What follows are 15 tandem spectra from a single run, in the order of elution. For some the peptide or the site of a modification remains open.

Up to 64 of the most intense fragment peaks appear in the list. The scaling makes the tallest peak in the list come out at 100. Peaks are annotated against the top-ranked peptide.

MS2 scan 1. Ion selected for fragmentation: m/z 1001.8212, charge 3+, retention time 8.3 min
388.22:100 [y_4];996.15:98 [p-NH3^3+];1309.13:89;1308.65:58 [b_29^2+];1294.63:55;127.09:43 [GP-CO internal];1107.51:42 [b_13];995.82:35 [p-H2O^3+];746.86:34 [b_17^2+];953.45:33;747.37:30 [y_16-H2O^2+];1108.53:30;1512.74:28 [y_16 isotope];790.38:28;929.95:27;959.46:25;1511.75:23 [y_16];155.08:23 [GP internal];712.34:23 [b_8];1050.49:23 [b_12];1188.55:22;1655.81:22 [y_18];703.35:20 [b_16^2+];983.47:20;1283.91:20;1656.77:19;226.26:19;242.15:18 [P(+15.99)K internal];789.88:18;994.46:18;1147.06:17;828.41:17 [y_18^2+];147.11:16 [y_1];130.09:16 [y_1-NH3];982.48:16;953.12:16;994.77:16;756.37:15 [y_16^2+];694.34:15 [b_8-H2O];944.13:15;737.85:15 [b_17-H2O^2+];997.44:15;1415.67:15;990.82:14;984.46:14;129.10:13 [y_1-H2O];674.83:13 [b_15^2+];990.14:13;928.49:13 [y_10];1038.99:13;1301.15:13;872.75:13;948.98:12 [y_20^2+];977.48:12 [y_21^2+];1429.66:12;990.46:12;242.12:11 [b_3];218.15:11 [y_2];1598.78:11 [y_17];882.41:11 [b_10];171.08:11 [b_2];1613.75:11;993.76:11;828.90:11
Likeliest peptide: GP(+15.99)AGERGAP(+15.99)GPAGP(+15.99)KGSP(+15.99)GEAGRP(+15.99)GEAGLP(+15.99)GAK (40%)

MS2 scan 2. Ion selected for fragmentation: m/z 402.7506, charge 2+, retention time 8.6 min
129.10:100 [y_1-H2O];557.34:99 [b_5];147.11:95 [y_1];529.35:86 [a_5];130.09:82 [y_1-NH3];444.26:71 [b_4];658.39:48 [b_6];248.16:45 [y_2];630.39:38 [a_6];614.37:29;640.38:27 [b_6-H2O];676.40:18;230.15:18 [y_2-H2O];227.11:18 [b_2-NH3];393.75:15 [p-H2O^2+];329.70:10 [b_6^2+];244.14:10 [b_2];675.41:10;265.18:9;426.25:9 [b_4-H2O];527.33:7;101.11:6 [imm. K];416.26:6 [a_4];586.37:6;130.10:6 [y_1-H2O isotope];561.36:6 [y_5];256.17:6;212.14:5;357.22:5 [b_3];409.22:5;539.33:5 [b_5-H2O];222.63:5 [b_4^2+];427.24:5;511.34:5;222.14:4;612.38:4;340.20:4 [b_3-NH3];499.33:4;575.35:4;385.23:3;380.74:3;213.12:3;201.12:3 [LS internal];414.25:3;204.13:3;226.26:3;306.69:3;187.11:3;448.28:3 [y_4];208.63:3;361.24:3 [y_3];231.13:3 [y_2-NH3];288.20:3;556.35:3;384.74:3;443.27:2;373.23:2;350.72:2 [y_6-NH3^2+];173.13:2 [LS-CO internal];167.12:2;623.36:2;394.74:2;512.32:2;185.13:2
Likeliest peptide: SRLSITK (85%); alternatively SRISITK (15%)
The sequence fits with Ile and with Leu.

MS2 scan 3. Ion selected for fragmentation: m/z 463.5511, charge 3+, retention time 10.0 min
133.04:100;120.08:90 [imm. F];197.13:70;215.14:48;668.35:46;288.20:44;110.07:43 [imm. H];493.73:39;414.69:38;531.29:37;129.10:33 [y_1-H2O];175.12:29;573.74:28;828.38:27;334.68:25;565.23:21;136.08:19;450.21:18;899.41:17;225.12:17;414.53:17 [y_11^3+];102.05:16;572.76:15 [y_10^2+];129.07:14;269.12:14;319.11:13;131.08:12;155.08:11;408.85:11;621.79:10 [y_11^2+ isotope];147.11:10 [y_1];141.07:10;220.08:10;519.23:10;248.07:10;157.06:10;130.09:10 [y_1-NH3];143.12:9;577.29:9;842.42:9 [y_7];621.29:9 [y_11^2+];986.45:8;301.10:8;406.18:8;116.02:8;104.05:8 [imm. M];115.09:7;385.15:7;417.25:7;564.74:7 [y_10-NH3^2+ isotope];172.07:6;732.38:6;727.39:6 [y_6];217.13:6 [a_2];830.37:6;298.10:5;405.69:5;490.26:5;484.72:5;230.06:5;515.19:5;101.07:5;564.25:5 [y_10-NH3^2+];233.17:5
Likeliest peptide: FPGNMDNNSHKK (75%)

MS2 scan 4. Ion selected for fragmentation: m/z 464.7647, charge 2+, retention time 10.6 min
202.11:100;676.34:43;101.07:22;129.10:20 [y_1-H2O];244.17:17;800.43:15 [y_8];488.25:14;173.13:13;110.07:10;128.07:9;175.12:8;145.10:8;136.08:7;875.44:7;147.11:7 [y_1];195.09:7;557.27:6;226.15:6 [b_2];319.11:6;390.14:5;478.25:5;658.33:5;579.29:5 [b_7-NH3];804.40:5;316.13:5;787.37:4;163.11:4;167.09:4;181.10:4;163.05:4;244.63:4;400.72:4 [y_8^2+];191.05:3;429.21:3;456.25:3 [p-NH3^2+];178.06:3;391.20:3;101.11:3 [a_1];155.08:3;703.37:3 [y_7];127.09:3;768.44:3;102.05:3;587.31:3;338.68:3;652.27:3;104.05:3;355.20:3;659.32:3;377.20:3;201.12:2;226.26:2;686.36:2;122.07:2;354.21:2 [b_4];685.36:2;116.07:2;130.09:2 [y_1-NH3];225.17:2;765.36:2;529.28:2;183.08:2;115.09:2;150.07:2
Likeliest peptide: KPGAGNAK(+58.01)K (40%)

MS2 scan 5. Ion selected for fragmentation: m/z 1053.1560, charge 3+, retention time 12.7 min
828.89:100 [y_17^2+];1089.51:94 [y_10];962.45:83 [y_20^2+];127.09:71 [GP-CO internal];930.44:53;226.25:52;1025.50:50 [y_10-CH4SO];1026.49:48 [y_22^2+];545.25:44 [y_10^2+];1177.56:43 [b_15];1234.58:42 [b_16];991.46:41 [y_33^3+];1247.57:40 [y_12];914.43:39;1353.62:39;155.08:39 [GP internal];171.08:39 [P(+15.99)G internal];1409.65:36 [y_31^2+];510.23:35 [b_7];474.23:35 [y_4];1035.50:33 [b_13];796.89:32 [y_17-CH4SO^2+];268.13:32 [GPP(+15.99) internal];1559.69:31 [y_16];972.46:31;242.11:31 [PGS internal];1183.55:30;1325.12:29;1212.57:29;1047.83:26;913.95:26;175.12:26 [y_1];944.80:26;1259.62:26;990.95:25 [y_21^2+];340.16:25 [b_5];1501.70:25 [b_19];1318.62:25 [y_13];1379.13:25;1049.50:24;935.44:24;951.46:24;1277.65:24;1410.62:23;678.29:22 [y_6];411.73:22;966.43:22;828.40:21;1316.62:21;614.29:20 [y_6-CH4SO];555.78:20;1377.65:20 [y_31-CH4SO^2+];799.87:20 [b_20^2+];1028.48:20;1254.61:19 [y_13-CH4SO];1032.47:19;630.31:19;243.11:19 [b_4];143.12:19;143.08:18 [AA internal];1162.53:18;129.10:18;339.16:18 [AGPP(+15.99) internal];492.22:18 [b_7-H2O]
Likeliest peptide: GGAGPP(+15.99)GPEGGKGAAGPP(+15.99)GPPGSAGTP(+15.99)GLQGM(+15.99)P(+15.99)GER (35%)

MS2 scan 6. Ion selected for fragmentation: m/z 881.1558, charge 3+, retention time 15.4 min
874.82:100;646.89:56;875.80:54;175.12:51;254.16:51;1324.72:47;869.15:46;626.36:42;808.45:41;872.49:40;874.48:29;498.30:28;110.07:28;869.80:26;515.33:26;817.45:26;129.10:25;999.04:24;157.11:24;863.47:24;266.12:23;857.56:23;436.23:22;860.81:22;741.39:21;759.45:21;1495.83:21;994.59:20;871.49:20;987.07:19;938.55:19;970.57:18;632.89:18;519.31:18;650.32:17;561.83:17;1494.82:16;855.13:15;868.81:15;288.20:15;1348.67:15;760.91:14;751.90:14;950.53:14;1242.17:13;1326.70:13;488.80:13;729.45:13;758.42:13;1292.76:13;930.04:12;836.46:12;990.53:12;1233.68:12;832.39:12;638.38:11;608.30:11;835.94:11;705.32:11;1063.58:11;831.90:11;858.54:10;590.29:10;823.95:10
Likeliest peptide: no reliable match

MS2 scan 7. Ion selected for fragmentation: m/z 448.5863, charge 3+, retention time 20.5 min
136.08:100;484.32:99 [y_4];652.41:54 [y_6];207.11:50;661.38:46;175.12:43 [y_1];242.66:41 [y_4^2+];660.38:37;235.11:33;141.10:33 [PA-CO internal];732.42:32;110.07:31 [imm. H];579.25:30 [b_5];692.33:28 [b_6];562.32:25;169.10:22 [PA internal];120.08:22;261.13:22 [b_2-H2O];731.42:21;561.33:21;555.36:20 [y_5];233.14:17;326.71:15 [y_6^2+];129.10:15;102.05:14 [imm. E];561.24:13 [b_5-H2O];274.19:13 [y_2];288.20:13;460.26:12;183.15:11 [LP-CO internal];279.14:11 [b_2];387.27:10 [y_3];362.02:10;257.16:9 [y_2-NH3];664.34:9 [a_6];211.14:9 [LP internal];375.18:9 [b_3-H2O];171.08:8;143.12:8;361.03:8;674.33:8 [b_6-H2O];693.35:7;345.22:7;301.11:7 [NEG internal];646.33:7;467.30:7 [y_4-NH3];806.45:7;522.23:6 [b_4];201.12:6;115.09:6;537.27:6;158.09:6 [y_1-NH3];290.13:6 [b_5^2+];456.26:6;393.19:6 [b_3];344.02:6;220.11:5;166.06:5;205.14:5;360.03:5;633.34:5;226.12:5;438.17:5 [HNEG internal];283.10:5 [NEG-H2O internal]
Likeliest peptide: (+42.01)-VHNEGLPAPIVR (90%)

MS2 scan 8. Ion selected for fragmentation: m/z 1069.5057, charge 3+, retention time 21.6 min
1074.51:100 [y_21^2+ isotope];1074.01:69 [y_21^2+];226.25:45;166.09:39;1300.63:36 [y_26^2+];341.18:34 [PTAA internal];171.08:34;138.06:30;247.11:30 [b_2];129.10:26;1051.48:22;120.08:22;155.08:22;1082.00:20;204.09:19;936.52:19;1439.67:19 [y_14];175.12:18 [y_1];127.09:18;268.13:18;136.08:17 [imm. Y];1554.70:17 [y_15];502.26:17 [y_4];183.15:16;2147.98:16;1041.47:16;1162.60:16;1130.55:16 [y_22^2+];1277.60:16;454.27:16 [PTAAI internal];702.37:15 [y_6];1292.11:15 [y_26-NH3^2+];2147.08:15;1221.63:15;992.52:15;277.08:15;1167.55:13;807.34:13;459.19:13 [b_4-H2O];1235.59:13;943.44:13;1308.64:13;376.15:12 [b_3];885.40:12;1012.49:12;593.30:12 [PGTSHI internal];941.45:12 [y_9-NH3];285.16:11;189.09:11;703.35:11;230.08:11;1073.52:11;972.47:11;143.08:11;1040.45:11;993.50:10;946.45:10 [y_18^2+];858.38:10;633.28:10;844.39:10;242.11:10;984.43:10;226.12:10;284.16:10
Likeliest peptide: VM(+15.99)ETEPTAAIPGTSHIDYSSSGGQALSPTER at M+1 (90%)

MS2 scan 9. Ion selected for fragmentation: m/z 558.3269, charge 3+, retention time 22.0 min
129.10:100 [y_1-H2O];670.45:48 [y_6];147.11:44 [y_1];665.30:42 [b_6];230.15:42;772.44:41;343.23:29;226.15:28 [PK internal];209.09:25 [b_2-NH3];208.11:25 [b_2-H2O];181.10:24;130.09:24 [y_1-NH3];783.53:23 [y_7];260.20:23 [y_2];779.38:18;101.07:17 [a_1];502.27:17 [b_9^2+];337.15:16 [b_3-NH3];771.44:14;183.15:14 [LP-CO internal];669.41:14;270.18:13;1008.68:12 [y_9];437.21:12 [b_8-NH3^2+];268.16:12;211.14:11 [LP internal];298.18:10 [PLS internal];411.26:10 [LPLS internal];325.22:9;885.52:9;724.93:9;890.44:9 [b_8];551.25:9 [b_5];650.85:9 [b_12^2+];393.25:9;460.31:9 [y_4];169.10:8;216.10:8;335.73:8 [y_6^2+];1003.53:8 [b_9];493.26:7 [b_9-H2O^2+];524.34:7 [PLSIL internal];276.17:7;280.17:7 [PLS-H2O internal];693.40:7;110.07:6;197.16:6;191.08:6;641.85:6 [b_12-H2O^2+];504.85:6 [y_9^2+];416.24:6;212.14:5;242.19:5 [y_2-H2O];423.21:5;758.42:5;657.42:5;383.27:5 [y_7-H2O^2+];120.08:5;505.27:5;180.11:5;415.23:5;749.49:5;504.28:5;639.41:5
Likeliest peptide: QPQS(-18.01)QNPKLPLSILK (70%)

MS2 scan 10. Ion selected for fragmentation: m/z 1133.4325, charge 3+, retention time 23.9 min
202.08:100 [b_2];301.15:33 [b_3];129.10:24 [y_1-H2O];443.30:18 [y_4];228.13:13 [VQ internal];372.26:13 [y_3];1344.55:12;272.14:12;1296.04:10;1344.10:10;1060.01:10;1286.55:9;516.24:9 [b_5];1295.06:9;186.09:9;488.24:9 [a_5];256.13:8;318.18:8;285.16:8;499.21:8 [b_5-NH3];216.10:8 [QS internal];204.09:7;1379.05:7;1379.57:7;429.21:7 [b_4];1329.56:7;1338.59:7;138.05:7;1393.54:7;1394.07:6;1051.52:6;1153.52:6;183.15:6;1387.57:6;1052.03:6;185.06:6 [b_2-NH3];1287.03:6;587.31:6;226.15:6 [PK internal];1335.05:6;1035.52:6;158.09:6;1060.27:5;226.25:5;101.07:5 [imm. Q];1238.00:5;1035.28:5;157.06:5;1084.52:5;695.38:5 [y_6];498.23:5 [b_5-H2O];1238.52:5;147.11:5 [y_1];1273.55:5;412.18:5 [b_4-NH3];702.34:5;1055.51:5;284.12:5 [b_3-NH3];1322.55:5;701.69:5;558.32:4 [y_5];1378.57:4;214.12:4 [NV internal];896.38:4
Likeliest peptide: SNVQSPDATEEDFT(+79.97)S(+79.97)HIES(+79.97)EEMHDAPKK (45%); alternatively SNVQSPDAT(+79.97)EEDFTS(+79.97)HIES(+79.97)EEMHDAPKK (25%); alternatively SNVQSPDAT(+79.97)EEDFT(+79.97)SHIES(+79.97)EEMHDAPKK (10%)
Positional isomers that this scan does not fully resolve.

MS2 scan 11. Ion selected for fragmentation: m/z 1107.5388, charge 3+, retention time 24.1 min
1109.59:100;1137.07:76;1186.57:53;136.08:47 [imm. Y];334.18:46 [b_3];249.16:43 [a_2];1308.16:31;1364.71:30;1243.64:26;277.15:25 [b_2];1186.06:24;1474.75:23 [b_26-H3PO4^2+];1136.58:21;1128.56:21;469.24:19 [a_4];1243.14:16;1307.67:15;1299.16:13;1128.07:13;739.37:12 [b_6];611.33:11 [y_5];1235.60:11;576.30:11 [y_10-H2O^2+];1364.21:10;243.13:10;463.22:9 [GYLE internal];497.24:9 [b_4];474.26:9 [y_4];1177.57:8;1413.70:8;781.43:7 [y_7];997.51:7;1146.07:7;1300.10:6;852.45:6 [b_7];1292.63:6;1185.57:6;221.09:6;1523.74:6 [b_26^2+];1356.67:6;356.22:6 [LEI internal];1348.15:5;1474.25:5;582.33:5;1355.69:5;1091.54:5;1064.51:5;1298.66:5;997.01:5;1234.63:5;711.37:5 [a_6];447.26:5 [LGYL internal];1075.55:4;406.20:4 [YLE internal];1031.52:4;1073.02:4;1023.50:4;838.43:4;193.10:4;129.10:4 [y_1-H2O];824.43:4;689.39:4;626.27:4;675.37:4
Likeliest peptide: YLGYLEIVPNSAEERLHS(+79.97)MKEGIHAQQK (60%); alternatively YLGYLEIVPNS(+79.97)AEERLHSMKEGIHAQQK (15%)
Positional isomers that this scan does not fully resolve.

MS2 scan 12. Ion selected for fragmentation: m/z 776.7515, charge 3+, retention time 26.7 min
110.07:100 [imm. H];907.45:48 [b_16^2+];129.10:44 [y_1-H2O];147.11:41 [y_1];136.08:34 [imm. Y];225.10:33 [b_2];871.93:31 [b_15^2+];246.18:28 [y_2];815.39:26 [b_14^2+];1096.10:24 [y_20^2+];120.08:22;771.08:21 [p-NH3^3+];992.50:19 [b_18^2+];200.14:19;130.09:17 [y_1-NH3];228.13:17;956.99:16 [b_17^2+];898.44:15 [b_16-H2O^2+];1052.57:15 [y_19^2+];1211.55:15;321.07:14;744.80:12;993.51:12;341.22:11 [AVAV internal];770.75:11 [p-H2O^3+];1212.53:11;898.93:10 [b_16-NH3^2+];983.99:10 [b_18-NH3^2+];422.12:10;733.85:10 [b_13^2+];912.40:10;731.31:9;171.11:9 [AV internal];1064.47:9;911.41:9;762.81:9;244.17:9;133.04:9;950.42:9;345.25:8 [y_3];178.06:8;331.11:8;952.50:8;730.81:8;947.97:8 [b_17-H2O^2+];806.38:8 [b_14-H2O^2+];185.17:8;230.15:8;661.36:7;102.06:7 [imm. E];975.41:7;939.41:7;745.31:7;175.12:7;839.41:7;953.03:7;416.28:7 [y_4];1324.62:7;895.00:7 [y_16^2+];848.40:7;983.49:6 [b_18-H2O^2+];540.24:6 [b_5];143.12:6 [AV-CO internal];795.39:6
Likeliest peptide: HSSLDC(+71.04)VLRPTEGYLAVAVVK (65%)

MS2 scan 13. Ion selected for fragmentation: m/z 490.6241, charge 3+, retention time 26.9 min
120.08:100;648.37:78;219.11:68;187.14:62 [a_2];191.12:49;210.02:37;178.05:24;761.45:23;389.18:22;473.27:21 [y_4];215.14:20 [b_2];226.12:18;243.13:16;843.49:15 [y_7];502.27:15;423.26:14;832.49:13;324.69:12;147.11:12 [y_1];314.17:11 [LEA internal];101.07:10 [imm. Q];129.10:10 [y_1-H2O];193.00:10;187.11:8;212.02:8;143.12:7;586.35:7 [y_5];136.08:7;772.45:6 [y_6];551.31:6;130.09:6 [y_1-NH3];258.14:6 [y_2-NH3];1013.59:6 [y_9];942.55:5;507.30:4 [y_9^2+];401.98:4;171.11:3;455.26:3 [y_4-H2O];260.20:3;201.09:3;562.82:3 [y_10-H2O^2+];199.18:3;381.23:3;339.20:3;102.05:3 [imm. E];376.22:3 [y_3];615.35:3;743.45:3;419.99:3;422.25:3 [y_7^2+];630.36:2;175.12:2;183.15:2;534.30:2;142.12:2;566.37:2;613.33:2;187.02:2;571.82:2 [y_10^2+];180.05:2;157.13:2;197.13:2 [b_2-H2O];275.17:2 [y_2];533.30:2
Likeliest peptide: TLLEAVAK(+58.01)LPTQK (75%)

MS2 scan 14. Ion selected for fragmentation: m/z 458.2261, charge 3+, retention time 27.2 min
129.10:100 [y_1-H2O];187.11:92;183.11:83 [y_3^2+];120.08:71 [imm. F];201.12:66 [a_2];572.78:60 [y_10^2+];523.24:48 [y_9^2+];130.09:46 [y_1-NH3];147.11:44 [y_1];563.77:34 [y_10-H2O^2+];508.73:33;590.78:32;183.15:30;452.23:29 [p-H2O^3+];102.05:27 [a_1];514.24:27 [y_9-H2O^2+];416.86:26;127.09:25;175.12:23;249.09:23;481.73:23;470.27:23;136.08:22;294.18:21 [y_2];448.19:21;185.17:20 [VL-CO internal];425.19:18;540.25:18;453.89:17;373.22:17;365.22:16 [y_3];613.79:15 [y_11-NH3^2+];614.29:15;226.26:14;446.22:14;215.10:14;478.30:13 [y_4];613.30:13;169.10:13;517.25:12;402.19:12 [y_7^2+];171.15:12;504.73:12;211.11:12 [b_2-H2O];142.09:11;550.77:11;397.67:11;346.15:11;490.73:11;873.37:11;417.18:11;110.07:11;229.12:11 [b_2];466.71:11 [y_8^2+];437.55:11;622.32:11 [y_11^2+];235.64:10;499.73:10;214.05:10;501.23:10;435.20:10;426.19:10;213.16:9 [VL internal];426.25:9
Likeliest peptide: EVVLEEGTIAFK plus a calcium ion in place of two protons (+37.947 Da), site not determined (90%)

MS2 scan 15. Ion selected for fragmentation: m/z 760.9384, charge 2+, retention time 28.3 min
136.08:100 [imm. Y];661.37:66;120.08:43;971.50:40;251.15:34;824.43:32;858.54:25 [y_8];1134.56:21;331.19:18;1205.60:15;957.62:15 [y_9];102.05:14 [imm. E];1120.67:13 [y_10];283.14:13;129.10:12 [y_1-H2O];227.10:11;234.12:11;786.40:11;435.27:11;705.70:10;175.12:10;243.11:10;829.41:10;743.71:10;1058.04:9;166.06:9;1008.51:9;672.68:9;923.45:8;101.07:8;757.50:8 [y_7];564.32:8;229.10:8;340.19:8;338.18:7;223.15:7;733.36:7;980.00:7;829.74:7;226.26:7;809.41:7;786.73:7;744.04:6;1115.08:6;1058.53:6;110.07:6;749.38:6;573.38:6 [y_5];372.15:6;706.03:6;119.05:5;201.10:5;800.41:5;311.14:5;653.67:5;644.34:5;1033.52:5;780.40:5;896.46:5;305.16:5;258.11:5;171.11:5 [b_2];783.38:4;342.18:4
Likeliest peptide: LGTEYVTAIANLKK (90%)

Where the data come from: Proteins were digested with trypsin. MS used: Orbitrap Exploris 480.